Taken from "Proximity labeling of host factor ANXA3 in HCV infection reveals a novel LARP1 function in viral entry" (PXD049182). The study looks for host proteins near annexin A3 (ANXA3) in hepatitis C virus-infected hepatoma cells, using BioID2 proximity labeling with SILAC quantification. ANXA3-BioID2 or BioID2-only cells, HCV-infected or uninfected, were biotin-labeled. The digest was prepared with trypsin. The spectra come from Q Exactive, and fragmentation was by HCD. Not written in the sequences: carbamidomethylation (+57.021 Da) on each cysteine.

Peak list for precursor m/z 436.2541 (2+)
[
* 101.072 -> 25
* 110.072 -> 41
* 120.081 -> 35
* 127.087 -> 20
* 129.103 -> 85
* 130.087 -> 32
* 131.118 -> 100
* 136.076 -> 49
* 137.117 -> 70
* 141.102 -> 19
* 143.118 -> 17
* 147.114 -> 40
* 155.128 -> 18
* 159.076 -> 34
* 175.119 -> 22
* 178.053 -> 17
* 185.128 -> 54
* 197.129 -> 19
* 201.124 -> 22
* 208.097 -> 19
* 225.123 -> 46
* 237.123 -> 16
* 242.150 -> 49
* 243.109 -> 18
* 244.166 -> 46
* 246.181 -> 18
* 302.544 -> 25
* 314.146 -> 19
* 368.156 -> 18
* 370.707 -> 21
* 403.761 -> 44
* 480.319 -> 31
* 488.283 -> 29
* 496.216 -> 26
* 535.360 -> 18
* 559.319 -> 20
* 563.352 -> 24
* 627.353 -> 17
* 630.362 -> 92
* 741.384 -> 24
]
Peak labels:
101.072,immonium Q
129.103,y1-H2O
130.087,y1-NH3
147.114,y1
225.123,b2-NH3
242.150,b2
243.109,int. AGN
246.181,y2
314.146,int. AAGN
488.283,y5
559.319,y6
630.362,y7
741.384,y8-NH3
Proposed sequence: LQAAGNAVK - 90%
PTMs: none
Elemental formula: C37H66N12O12
Calculated mass: 870.4923 Da
Error: +1.5 ppm
Backbone bonds with an ion: 5 of 8
Observed mass: 870.494 Da
Order taken from the database: L1-Q2, G5-A7